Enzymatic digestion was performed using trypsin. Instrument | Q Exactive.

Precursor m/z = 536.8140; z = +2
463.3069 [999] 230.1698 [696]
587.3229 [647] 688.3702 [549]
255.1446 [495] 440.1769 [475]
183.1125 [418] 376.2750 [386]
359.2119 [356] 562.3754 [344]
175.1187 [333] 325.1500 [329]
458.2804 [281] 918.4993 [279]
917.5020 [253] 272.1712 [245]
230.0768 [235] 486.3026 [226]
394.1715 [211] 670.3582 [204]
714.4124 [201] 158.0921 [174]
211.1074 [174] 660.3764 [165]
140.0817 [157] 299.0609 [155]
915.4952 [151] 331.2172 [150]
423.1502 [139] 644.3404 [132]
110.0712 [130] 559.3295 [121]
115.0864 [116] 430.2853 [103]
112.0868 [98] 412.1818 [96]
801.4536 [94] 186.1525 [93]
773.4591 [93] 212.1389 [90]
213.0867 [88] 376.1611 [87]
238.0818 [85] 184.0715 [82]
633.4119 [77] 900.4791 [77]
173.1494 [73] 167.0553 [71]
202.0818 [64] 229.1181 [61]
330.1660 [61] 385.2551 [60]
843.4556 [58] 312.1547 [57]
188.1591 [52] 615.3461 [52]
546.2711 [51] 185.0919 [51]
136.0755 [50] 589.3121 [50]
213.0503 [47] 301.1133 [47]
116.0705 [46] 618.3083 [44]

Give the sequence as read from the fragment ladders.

Precursor record: m/z 536.8140 | charge 2+ | neutral mass 1071.613 Da.

The y-ion series, read from the C-terminus, with a start of 19.018 (water plus a proton):
y1 175.1187: +156.1009 = R
y2 272.1712: +97.0525 = P
y3 385.2551: +113.0839 = L/I
y4 486.3026: +101.0475 = T
y5 615.3461: +129.0435 = E
y6 714.4124: +99.0663 = V
From the final y ion to the full peptide (MH+): 358.21 = E with the terminal +229.16

b-ion ladder, read starting at the N-terminus, from a single proton (1.007):
b1 359.2119: +358.2046 = E with the terminal +229.16
b2 458.2804: +99.0685 = V
b3 587.3229: +129.0425 = E
b4 688.3702: +101.0473 = T
b5 801.4536: +113.0834 = L/I
From the last b ion up to MH+ less water: 253.16 = perhaps P + R (order unknown)

The peptide in the match is (+229.16)-EVETLPR, at 1071.613 Da by calculation. Telling L from I takes more than these masses.

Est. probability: 99%
Fragment annotation:
Imm-R-NH3	112.0868
y1-NH3	158.0921
y1	175.1187
cleaved tag	230.1698
y2-NH3	255.1446
y2	272.1712
VET-H2O internal	312.1547
VET internal	330.1660
a1	331.2172
b1	359.2119
y3	385.2551
a2	430.2853
b2	458.2804
y4	486.3026
a3	559.3295
b3	587.3229
y5	615.3461
a4	660.3764
b4-H2O	670.3582
b4	688.3702
y6	714.4124
a5	773.4591
b5	801.4536